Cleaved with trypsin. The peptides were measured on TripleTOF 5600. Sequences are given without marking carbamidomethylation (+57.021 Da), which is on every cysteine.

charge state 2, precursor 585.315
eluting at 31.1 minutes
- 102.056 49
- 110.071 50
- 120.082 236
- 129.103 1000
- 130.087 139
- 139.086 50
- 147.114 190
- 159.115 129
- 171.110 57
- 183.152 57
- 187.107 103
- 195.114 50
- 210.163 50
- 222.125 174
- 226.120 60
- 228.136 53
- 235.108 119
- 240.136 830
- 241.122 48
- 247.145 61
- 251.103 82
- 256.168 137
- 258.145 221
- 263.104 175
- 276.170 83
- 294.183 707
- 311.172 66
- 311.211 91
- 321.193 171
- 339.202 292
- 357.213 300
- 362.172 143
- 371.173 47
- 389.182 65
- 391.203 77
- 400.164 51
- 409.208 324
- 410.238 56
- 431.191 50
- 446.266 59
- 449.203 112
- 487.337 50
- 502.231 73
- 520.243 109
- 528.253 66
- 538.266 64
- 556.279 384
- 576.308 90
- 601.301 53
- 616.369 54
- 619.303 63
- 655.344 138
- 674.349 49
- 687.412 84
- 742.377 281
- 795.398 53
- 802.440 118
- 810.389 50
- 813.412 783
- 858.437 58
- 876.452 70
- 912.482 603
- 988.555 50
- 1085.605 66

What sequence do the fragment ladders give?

The precursor at m/z 585.315, charge 2+, has a neutral mass of 1168.615 Da.

In the y series, reading runs from the C-terminus and begins at water plus a proton (19.018):
y1 147.114: +128.096 = K
y2 294.183: +147.069 = F
y3 409.208: +115.025 = D
y4 556.279: +147.071 = F
y5 655.344: +99.065 = V
y6 742.377: +87.033 = S
y7 813.412: +71.035 = A
y8 912.482: +99.070 = V
MH+ - last y ion: 257.14 = possibly E + K, or R + T

From a start of one proton (1.007), the b ions read from the N-terminal end:
b2 258.145: +257.138 = possibly E + K, or R + T
b3 357.213: +99.068 = V
b? 876.452: +519.239 = a stretch of undetermined residues
Step from the final b ion to the whole peptide (MH+ - H2O): 275.16 = possibly F + K

These singly charged ions give only part of the sequence: (257.138 Da)VASVFDFK.

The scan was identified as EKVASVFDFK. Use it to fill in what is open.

257.138 Da is EK, whose residues add up to 257.138.
Total: 1168.613 Da calculated, 1168.615 Da from the precursor.

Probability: 0.99
Identified fragments:
129.103	y1-H2O
240.136	b2-H2O
813.412	y7
294.183	y2
912.482	y8
556.279	y4
409.208	y3
357.213	b3
339.202	b3-H2O
742.377	y6
120.082	imm. F
258.145	b2
147.114	y1
263.104	int. FD
362.172	int. VFD
130.087	y1-NH3
655.344	y5
159.115	int. SV-CO
235.108	int. FD-CO
449.203	int. SVFD
187.107	int. SV
576.308	precursor-H2O^2
276.170	y2-H2O
876.452	b8
538.266	y4-H2O
247.145	int. VF
858.437	b8-H2O
410.238	b4-H2O
795.398	y7-H2O
102.056	a1